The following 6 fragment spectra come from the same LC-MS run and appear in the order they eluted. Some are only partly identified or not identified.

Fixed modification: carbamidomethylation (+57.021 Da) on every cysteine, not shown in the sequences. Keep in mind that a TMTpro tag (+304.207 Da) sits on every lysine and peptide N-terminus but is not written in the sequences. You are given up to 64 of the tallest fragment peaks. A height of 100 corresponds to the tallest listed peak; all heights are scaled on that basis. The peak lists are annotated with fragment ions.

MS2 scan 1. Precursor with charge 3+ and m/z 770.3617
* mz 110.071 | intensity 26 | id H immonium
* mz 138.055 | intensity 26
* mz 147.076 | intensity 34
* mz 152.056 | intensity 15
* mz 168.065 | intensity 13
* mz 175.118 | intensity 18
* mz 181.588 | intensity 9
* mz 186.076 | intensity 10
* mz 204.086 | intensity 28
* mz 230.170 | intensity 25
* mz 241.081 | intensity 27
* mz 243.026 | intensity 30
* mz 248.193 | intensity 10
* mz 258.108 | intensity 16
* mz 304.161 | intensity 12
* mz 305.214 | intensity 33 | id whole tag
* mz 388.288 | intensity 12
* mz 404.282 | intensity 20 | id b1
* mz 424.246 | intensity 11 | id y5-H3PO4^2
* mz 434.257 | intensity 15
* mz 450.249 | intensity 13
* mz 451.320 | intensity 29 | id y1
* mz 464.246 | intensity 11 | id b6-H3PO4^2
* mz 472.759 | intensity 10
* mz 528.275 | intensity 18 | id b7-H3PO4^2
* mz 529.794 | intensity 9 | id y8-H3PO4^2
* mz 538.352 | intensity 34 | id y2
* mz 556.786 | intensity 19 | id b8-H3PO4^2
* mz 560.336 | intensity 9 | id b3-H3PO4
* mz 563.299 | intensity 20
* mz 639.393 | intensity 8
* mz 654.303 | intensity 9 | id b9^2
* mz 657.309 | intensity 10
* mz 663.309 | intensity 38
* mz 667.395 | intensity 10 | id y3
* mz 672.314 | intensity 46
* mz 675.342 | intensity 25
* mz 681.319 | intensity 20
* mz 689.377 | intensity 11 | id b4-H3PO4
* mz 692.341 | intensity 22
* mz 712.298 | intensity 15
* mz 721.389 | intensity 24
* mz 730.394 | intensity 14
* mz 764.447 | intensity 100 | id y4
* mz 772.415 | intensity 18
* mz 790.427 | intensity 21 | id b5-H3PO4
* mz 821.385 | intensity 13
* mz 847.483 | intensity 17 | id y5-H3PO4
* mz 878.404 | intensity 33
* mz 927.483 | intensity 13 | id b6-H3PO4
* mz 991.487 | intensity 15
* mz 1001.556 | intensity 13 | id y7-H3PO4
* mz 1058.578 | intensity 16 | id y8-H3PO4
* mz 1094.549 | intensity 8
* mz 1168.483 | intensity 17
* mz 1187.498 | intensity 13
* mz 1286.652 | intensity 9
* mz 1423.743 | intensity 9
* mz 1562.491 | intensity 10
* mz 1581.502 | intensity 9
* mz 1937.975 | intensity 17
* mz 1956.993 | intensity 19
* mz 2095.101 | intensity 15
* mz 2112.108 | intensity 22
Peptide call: VSS[Phospho]ETHQGPGT[Phospho]PESK (confidence 0.45); VSSET[Phospho]HQGPGT[Phospho]PESK (confidence 0.30); VS[Phospho]SETHQGPGT[Phospho]PESK (confidence 0.25)
The doubt is over which residue is modified.
Source protein: Nuclear mitotic apparatus protein 1 (Numa1, E9Q7G0)

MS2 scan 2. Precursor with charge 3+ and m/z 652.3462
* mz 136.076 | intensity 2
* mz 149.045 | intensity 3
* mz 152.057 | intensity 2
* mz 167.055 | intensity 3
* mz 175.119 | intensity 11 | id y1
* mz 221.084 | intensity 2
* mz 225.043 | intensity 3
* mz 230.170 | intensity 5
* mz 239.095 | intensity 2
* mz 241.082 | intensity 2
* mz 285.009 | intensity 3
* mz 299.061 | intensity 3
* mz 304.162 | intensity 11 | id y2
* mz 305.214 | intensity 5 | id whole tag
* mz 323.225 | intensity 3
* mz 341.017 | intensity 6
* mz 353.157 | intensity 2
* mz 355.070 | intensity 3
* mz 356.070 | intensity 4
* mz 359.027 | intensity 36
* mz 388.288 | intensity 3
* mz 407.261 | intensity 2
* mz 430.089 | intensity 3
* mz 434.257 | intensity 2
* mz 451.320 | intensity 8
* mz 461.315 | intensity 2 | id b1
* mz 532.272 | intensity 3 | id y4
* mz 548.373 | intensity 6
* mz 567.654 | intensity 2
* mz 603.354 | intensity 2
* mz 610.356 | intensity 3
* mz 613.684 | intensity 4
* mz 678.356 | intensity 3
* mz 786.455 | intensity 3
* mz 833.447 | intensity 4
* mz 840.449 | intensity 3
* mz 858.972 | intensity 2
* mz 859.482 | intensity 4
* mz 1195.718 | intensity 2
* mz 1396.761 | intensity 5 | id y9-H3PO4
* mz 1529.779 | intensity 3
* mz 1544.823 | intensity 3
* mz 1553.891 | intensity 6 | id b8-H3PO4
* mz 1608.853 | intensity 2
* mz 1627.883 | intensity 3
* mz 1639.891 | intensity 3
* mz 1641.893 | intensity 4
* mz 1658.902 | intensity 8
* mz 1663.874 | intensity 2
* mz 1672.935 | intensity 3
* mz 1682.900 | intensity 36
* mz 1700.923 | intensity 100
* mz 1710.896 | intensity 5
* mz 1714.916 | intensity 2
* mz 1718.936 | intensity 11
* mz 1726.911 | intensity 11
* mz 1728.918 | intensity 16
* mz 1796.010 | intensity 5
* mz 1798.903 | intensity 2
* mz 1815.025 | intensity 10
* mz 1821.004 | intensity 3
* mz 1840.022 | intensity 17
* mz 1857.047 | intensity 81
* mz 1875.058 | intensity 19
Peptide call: RS[Phospho]FSKEVEER (confidence 0.45); RSFS[Phospho]KEVEER (confidence 0.40)
The doubt is over which residue is modified.
Source protein: Eukaryotic translation initiation factor 4 gamma 1 (Eif4g1, Q6NZJ6)

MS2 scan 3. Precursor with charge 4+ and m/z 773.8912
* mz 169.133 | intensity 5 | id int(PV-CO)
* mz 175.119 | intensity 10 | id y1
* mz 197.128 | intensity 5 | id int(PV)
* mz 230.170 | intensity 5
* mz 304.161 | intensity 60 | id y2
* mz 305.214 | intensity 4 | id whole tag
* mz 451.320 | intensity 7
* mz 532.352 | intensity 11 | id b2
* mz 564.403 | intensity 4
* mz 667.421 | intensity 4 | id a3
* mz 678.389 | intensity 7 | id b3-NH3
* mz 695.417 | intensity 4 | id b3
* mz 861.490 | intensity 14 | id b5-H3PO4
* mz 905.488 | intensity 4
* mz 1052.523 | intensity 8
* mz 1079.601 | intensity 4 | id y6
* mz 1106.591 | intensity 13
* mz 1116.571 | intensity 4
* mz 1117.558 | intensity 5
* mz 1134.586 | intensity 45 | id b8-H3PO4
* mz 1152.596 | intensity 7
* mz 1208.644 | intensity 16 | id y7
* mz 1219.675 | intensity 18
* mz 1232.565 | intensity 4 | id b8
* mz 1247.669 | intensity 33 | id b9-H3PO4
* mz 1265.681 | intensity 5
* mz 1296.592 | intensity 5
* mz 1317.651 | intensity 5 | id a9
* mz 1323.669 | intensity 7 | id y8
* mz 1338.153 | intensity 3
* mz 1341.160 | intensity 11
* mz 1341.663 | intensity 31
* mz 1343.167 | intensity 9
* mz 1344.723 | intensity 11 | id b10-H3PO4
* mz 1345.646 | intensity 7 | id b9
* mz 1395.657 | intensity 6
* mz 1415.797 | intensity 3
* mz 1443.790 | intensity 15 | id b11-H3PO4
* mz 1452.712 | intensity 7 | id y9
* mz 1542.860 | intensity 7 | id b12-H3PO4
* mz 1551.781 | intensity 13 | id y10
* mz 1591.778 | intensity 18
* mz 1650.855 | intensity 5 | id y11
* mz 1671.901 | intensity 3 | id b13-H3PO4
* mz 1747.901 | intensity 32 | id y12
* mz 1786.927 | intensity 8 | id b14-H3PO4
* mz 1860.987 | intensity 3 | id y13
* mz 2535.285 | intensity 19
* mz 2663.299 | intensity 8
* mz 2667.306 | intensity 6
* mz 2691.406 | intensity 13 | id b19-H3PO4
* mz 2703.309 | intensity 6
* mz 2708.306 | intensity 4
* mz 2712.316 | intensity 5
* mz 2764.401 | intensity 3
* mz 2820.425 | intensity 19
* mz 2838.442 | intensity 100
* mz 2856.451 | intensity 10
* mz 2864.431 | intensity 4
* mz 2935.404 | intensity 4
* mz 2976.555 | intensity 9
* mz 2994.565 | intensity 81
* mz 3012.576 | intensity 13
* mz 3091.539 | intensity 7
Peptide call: ARYPS[Phospho]GSEIPVVEDEEKVDER (confidence 0.70); ARYPSGS[Phospho]EIPVVEDEEKVDER (confidence 0.30)
The doubt is over which residue is modified.

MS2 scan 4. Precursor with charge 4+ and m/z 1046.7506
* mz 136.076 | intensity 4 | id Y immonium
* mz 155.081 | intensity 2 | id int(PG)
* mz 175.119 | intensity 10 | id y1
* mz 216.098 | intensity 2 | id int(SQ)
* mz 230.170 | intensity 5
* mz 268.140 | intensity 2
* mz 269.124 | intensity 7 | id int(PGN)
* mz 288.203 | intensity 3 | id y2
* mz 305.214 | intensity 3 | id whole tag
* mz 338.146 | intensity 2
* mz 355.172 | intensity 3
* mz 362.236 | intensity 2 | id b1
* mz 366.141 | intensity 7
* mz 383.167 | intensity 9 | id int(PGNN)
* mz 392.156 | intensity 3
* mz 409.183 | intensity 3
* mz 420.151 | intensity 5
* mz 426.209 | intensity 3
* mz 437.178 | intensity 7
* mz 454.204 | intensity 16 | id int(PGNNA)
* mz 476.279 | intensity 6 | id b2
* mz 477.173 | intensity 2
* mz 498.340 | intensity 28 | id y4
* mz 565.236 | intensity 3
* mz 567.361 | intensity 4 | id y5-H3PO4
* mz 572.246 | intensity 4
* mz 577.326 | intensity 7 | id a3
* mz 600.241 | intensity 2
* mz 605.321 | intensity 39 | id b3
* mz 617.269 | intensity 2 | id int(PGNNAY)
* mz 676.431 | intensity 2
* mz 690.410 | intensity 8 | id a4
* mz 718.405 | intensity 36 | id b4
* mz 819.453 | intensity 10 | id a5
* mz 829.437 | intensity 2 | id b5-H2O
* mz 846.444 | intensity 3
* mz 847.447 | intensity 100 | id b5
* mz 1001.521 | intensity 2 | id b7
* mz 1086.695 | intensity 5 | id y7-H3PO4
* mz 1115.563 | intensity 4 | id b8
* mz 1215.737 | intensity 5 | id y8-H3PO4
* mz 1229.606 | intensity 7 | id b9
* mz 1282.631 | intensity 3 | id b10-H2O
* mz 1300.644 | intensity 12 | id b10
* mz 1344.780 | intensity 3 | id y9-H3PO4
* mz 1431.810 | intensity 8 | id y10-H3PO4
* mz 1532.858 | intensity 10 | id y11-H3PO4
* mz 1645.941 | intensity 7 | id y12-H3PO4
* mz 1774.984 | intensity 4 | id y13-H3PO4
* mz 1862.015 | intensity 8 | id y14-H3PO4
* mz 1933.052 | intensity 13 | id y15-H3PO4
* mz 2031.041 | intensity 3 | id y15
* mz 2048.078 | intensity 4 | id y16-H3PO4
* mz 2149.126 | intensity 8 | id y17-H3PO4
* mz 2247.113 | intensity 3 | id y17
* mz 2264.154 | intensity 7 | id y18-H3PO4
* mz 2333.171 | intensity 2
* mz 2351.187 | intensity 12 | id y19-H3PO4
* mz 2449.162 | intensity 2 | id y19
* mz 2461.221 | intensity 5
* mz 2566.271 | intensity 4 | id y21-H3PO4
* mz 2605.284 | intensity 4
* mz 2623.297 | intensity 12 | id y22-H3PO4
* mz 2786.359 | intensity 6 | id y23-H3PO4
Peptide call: GNEIEPGNNAYGSQSDTDASELTSEESKS[Phospho]PLIR (confidence 0.95)
Monoisotopic mass: 4182.9727 Da | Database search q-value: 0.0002 | Source protein: ATP-dependent translocase ABCB1 (Abcb1b, P06795)

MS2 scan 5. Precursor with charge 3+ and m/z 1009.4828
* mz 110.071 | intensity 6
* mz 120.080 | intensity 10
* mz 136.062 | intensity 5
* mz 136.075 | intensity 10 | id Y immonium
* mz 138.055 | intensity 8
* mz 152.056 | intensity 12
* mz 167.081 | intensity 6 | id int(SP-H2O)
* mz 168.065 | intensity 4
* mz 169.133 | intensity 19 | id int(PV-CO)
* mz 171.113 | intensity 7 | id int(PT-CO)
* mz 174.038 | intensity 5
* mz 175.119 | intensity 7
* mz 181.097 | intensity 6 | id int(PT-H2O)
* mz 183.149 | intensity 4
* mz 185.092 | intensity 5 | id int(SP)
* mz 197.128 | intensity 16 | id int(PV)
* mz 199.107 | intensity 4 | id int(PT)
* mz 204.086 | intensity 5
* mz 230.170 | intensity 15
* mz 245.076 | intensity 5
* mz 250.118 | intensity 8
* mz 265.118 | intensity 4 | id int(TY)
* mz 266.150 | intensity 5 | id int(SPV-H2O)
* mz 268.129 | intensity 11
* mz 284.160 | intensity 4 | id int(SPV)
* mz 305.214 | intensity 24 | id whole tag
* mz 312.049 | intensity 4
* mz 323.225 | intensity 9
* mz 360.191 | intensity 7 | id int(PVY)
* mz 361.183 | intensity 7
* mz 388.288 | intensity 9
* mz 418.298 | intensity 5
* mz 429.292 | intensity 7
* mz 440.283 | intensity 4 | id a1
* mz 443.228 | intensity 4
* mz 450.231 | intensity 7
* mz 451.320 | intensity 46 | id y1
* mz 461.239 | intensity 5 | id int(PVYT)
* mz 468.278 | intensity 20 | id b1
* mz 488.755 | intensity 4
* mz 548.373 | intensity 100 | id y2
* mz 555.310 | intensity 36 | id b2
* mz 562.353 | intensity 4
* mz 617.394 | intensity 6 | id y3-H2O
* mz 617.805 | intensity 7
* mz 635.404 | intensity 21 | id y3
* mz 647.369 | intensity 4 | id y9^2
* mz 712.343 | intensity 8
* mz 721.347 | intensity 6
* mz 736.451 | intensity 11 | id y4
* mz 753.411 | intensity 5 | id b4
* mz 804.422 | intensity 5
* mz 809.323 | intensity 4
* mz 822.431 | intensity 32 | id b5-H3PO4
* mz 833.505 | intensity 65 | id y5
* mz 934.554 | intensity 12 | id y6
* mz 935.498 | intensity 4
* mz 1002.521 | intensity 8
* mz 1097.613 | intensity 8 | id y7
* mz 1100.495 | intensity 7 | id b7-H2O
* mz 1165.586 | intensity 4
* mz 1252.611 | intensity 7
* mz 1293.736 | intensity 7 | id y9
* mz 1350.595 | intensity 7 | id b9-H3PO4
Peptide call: YSPTS[Phospho]PTYS[Phospho]PTSPVYTPTSPK (confidence 0.65); YSPTS[Phospho]PT[Phospho]YSPTSPVYTPTSPK (confidence 0.15); YSPTS[Phospho]PTYSPTS[Phospho]PVYTPTSPK (confidence 0.10); YSPTS[Phospho]PTY[Phospho]SPTSPVYTPTSPK (confidence 0.05)
The doubt is over which residue is modified.
Source protein: DNA-directed RNA polymerase II subunit RPB1 (Polr2a, P08775)

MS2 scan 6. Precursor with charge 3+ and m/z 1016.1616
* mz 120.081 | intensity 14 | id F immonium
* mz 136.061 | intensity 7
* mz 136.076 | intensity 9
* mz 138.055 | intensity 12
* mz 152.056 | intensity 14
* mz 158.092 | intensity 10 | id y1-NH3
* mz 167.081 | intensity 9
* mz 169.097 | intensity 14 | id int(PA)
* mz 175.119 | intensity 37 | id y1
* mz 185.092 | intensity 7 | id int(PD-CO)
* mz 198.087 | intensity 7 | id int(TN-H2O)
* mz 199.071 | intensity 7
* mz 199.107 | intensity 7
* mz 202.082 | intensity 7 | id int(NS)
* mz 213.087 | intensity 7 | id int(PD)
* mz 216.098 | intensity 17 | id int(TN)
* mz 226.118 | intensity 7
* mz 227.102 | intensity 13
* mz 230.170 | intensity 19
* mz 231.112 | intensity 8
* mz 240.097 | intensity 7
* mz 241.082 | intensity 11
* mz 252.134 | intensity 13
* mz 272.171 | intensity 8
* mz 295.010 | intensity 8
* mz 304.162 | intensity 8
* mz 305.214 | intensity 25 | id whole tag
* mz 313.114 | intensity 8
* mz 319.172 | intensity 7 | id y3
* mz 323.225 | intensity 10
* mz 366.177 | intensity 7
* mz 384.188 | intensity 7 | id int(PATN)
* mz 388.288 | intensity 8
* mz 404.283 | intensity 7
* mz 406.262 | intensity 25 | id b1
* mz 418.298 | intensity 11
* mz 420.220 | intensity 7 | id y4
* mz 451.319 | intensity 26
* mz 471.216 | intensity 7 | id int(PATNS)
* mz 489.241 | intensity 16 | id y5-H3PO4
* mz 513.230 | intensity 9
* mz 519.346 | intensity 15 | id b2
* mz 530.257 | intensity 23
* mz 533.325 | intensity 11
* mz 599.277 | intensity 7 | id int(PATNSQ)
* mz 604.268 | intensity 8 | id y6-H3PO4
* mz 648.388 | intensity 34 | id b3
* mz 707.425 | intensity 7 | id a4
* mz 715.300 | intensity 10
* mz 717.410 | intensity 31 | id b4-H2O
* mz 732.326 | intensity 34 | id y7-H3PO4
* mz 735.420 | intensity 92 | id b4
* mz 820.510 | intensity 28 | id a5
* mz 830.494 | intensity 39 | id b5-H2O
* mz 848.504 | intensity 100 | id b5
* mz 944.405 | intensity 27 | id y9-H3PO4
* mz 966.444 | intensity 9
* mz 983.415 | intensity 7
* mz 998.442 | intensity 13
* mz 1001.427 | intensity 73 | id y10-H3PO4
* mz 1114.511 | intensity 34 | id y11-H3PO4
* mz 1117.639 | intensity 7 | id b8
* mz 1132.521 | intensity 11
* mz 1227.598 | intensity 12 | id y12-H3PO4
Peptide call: TLESLPATNSQQFILGPDQDS[Phospho]TGSR (confidence 0.95)
Monoisotopic mass: 3045.4617 Da | Source protein: Protein SLC31A2 (Slc31a2, Q9CPU9)

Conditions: Biological source: Mus musculus. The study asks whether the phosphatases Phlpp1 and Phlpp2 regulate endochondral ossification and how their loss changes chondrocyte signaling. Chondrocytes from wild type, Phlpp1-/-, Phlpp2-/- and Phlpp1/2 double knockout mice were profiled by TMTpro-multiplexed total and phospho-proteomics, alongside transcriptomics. The sample: material: chondrocytes; extract: phosphopeptide enriched (Fe-NTA); fraction: 09. Enzymatic digestion was performed using trypsin. The spectra were recorded on Orbitrap Fusion Lumos.